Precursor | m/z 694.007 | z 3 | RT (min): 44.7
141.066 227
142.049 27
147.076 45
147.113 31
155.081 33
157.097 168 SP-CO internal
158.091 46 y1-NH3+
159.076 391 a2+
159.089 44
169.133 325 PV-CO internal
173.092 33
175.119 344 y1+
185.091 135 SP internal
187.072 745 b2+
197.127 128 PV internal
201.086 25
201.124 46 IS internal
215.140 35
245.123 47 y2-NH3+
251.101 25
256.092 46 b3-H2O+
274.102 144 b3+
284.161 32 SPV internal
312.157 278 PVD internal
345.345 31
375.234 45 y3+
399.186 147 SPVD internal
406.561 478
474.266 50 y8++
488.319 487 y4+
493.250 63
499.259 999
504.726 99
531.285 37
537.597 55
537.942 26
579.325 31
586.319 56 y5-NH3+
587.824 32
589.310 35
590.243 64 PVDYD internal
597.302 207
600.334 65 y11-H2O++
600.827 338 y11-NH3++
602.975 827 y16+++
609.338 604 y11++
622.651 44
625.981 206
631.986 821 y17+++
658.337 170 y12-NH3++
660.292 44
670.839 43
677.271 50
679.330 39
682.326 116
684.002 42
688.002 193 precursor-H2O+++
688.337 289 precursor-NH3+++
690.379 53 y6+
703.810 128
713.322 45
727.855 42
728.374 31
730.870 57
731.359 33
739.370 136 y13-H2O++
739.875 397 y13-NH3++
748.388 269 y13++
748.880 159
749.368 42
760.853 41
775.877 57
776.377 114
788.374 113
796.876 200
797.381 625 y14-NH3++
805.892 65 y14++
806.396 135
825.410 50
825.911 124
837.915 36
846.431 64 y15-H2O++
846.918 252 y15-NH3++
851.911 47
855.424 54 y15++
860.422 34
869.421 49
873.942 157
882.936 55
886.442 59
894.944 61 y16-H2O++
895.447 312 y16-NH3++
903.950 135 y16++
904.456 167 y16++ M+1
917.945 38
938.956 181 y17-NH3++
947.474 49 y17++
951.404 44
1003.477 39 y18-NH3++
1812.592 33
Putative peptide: GESPVDYDGGRTRSDIISR [confident, 99%]
Calculated monoisotopic mass: 2078.9981 Da | Cleavages seen: 11 of 18 | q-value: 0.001 | From protein: Protein disulfide-isomerase A6 (PDIA6, A0A9L0RAL3) | Protein's organism: Equus caballus | Measured neutral mass: 2078.999 Da | Residues whose order the peaks leave open: G1-E2, Y7-D8, G9-R11, T12-R13, S14-D15, I17-S18

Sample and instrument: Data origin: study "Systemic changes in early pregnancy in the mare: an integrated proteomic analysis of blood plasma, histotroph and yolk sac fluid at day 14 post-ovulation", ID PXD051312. Derived from Equus caballus. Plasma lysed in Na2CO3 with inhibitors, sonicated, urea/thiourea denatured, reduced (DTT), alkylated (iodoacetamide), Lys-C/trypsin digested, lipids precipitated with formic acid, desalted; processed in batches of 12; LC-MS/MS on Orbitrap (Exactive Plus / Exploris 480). The digesting enzyme was trypsin. Peptides were fragmented with HCD.